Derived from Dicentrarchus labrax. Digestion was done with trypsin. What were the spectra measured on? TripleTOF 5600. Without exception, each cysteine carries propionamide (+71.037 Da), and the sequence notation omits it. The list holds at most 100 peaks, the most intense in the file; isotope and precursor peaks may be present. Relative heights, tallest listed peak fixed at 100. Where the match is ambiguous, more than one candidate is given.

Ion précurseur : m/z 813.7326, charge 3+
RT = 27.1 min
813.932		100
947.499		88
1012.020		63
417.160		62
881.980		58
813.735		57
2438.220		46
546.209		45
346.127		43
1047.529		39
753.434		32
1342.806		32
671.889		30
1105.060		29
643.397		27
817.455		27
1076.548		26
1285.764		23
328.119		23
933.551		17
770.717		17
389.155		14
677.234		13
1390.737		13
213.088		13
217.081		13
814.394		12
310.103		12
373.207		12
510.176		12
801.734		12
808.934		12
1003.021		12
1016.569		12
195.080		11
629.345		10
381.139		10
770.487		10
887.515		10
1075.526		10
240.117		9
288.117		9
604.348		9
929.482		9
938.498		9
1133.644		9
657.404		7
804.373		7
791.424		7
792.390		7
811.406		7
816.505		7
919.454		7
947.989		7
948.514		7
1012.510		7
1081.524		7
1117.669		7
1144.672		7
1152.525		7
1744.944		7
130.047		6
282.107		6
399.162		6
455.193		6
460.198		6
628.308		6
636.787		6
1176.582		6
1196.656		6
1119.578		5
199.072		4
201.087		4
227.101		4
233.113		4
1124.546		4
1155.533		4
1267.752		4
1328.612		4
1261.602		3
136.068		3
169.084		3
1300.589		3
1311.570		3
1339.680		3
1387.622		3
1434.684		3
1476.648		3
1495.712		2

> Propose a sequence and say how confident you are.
{"(ac)-STDAEMEQYGPAAIYLRKPEK": "99%"}

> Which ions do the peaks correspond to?
internal TD-H2O (199.072), internal AE (201.087), b2-H2O (213.088), internal TD (217.081), internal PE (227.101), internal TDA (288.117), b3-H2O (328.119), b3 (346.127), y3 (373.207), b4 (417.160), b5 (546.209), y11(2+) (643.397), y5 (657.404), y12(2+) (671.889), b6 (677.234), y13(2+) (753.434), y6 (770.487), y20(3+) (770.717), y14-NH3(2+) (808.934), prec(3+) (813.735), y14(2+) (817.455), y15(2+) (881.980), y7 (933.551), y16-H2O(2+) (938.498), y16(2+) (947.499), y17-H2O(2+) (1003.021), y17(2+) (1012.020), y18(2+) (1047.529), y19(2+) (1105.060), y9 (1117.669), y11-H2O (1267.752), y11 (1285.764), y12 (1342.806), y15-H2O (1744.944)